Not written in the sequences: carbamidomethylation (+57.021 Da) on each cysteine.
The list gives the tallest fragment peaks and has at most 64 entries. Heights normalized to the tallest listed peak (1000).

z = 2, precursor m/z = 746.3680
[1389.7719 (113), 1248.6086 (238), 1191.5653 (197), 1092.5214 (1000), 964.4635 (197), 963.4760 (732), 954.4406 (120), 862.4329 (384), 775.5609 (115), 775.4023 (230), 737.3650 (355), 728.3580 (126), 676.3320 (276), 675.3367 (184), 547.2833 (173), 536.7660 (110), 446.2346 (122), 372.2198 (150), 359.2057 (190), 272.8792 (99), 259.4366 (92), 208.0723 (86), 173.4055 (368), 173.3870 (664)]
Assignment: AATGVQ(deam)TSVETSPSR [98%]
Mods: deamidation on Q6
Mass error: +0.1 ppm
Taxon: Ferrimicrobium acidiphilum
Observed mass: 1490.721 Da
Residues whose order the peaks leave open: P13-R15
Annotation:
[1389.7719 (113) (?), 1248.6086 (238) (y_12+), 1191.5653 (197) (y_11+), 1092.5214 (1000) (y_10+), 964.4635 (197) (?), 963.4760 (732) (y_9+), 954.4406 (120) (?), 862.4329 (384) (y_8+), 775.5609 (115) (?), 775.4023 (230) (y_7+), 737.3650 (355) (prec-H2O++), 728.3580 (126) (?), 676.3320 (276) (y_6+), 675.3367 (184) (y_13++), 547.2833 (173) (y_5+), 536.7660 (110) (?), 446.2346 (122) (y_4+), 372.2198 (150) (?), 359.2057 (190) (y_3+), 272.8792 (99) (?), 259.4366 (92) (?), 208.0723 (86) (?), 173.4055 (368) (?), 173.3870 (664) (?)]

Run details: Organism: Ferrimicrobium acidiphilum DSM 19497. The sample: run type: fraction series; strain: DSM 19497; material: cells; fraction: basic reverse phase fraction 03. Cleaved with trypsin. Spectra were acquired by HCD fragmentation; the instrument was Orbitrap Fusion.